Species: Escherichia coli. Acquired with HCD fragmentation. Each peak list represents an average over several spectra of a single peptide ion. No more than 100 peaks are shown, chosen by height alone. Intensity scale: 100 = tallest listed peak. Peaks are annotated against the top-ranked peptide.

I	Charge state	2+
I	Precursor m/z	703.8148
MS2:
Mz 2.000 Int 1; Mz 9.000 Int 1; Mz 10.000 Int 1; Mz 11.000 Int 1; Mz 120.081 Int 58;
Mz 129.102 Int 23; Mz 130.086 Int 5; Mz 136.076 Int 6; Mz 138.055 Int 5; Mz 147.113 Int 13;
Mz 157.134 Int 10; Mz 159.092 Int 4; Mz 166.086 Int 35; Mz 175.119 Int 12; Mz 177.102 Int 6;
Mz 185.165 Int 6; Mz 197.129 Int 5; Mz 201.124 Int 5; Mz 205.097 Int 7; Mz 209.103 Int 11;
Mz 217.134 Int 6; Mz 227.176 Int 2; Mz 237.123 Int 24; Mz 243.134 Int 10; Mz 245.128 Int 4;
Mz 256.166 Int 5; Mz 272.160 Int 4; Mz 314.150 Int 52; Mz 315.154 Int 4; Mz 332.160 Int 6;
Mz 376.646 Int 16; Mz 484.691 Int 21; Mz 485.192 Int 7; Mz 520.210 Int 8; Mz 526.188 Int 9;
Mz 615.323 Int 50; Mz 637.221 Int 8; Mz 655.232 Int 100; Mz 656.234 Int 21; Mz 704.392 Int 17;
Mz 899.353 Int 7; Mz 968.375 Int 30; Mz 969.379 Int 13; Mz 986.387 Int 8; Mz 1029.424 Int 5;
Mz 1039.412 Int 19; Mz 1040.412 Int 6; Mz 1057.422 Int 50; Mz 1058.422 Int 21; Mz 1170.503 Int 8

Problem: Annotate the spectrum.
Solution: Imm-F 120.081 | y1 166.086 | b2 209.103 | int PF-CO 217.134 | y2 237.123 | int PF 245.128 | int ALA 256.166 | int SAL 272.160 | int PFS-H2O 314.150 | int PFS-H2O M+1 315.154 | int PFS 332.160 | b7++ 376.646 | b9-H2O++ 484.691 | b9-H2O++ M+1 485.192 | b10-H2O++ 520.210 | b5 526.188 | b6-H2O 637.221 | b6 655.232 | b6 M+1 656.234 | b8 899.353 | b9-H2O 968.375 | b9-H2O M+1 969.379 | b9 986.387 | a10 1029.424 | b10-H2O 1039.412 | b10-H2O M+1 1040.412 | b10 1057.422 | b10 M+1 1058.422 | b11 1170.503

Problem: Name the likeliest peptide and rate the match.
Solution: HASDDEPFSALAF (prob. 99%)

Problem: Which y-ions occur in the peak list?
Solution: y1 and y2.

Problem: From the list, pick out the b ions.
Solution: b2, b5, b6, b7, b8, b9, b10 and b11.

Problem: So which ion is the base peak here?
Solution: That's b6 at m/z 655.232, in other words the first 6 residues (HASDDE), charge 1+.

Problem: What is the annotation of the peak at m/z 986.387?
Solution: The peak at m/z 986.387 comes from b9, that is, the first 9 residues (HASDDEPFS), charge 1+.